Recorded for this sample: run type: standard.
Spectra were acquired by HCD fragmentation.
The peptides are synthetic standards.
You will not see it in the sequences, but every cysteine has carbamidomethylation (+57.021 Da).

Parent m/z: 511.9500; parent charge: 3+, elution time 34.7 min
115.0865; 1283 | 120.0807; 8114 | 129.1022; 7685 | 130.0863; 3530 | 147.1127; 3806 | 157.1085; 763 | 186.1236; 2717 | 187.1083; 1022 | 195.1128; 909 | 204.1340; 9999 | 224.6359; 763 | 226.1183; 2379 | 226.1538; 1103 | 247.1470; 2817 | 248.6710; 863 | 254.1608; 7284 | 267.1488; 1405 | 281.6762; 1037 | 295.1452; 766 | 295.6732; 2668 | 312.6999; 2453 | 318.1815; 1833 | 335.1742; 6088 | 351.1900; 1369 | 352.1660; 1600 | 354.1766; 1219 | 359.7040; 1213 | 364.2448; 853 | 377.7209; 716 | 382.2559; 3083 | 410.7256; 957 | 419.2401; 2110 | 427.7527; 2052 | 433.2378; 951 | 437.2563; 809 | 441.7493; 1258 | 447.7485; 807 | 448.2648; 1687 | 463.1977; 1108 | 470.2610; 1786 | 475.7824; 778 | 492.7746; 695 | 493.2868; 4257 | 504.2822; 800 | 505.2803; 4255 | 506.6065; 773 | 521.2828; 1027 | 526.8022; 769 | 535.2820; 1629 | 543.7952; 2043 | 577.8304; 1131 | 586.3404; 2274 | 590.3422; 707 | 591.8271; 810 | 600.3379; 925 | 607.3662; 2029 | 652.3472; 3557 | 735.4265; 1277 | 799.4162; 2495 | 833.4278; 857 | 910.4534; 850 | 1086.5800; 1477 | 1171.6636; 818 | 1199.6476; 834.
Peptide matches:
* RPKPQQFFGLMGK	99%
Modifications: none | Elemental formula: C71H112N20O16S | Error: -0.3 ppm | Explained intensity: 71%
Peak identities: {"y1 +K": 147.1127, "y2 +G": 204.1340, "y3 +M": 335.1742, "y4++ +L": 224.6359, "y5 +G": 505.2803, "y6 +F": 652.3472, "y7 +F": 799.4162, "b2 +RP": 254.1608, "b3 +K": 382.2559, "b5 +PQ": 607.3662, "b6 +Q": 735.4265, "b7++ +F": 441.7493, "b9 +FG": 1086.5800, "b9++": 543.7952, "b10++ +L": 600.3379, "y1-H2O": 129.1022, "y1-NH3": 130.0863, "y2-H2O": 186.1236, "y2-NH3": 187.1083, "y8-NH3": 910.4534, "b3-H2O": 364.2448, "b5-NH3": 590.3422, "b5-NH3++": 295.6732, "b6-NH3++": 359.7040, "b7-NH3++": 433.2378, "b9-NH3++": 535.2820, "b10-NH3++": 591.8271, "internal PQ": 226.1183, "internal PK": 226.1538, "internal FF-CO": 267.1488, "internal FF": 295.1452, "internal FGL": 318.1815, "internal FFG": 352.1660, "internal PQQ": 354.1766, "immonium F": 120.0807}